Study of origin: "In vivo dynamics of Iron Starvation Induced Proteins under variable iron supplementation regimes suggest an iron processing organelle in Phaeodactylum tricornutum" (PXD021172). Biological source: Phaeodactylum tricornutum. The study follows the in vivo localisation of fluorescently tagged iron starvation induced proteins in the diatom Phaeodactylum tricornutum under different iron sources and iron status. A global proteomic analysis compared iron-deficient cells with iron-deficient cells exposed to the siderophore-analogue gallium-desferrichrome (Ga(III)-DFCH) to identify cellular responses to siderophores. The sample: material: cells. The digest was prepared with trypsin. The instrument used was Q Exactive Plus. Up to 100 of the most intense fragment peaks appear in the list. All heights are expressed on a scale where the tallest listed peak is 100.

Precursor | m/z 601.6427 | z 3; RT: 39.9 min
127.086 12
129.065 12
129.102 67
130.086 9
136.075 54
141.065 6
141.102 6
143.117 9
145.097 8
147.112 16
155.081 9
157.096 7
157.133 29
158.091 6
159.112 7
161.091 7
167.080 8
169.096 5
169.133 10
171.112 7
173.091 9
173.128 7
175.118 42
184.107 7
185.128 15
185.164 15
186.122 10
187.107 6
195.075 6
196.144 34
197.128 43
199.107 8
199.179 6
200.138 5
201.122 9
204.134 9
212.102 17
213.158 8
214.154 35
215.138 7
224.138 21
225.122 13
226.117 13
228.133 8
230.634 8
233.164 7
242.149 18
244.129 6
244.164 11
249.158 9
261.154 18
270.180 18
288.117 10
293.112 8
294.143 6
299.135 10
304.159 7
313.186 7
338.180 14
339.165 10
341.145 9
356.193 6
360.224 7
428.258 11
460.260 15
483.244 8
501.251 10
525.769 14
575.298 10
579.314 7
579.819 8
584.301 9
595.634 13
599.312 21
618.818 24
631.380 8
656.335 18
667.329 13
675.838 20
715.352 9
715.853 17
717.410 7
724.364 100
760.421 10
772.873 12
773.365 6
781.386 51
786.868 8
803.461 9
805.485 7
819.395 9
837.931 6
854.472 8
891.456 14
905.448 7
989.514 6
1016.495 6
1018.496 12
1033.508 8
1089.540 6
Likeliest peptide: QLNPNSVQTFVDRER
Est. probability: 0.99
Could also be: none in contention
Mods: none | Chemical formula: C76H123N25O26 | Matched intensity: 37% | Backbone bonds with an ion: 9 of 14 | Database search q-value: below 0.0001 | Organism: Phaeodactylum tricornutum | Observed mass: 1801.906 Da | Order not fixed by the main ion series: S6-V7, Q8-D12
Marked peaks: 175.12 is y1, 304.16 is y2, 460.26 is y3, 230.63 is y3++, 525.77 is y8++, 618.82 is y10++, 675.84 is y11++, 724.36 is y12++, 483.24 is y12+++, 781.39 is y13++, 837.93 is y14++, 242.15 is b2, 356.19 is b3, 158.09 is y1-NH3, 905.45 is y7-NH3, 1033.51 is y8-NH3, 667.33 is y11-NH3++, 715.35 is y12-H2O++, 715.85 is y12-NH3++, 772.87 is y13-NH3++, 224.14 is b2-H2O, 225.12 is b2-NH3, 338.18 is b3-H2O, 339.17 is b3-NH3, 214.15 is a2, 595.63 is p-H2O+++, 299.14 is internal PNS
Probably co-isolated: ALQMESALAAAK, charge 2, m/z 602.32; its peaks: 147.11 is y1, 185.13 is b2, 313.19 is b3, 360.22 is y4, 760.42 is y8, 891.46 is y9